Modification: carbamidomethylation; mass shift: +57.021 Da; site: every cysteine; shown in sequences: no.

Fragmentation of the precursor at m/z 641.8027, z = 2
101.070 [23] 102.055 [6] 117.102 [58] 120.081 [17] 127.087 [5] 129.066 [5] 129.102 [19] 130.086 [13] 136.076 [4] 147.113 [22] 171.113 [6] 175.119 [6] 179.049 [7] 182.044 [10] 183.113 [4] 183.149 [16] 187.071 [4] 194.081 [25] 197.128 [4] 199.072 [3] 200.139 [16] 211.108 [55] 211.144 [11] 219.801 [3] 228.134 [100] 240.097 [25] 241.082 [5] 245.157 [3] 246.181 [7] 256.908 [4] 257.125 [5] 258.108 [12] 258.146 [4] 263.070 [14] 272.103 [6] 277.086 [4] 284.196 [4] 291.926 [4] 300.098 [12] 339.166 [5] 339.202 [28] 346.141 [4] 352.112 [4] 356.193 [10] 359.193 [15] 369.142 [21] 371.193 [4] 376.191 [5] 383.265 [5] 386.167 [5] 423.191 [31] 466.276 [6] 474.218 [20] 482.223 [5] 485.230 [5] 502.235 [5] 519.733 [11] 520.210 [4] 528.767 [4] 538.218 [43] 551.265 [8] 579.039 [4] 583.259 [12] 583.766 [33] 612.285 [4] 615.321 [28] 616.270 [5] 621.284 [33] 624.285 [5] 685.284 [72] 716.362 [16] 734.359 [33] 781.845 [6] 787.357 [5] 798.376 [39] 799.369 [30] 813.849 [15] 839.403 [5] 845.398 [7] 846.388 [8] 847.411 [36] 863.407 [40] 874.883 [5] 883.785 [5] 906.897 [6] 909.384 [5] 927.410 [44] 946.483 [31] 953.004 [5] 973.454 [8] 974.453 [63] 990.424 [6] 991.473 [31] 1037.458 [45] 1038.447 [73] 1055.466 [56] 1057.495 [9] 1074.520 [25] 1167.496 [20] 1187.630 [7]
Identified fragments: 228.134 [b2] | 1038.447 [y8-NH3] | 685.284 [y5] | 1055.466 [y8] | 211.108 [b2-NH3] | 1037.458 [y8-H2O] | 927.410 [y7] | 538.218 [y4] | 798.376 [y6] | 621.284 [y5-CH4SO] | 423.191 [y3] | 991.473 [y8-CH4SO] | 240.097 [internal QE-H2O] | 101.070 [Q immonium] | 147.113 [y1] | 474.218 [y4-CH4SO] | 129.102 [y1-H2O] | 120.081 [F immonium] | 200.139 [a2] | 359.193 [y3-CH4SO] | 263.070 [internal DM[Oxidation]] | 130.086 [y1-NH3] | 583.259 [y9-H2O^2] | 258.108 [internal QE] | 356.193 [b3] | 990.424 [b8-NH3] | 102.055 [E immonium] | 257.125 [internal QQ] | 339.166 [b3-NH3] | 386.167 [internal QQE] | 485.230 [b4] | 520.210 [y4-H2O] | 258.146 [y2-H2O] | 277.086 [internal M[Oxidation]E] | 371.193 [internal QEL]
Top candidate: VQQELFDM[Oxidation]EK (99%)
Error: -0.2 ppm; Precursor neutral mass: 1281.591 Da; Stretches of unproven order: V1-Q2, M8-E9

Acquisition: Material from Drosophila melanogaster was analysed. The sample: strain: w1118; material: sperm from seminal vesicles; time: 7 days old; medium: cornmeal medium. Digest: trypsin. Instrument for these spectra: Q Exactive.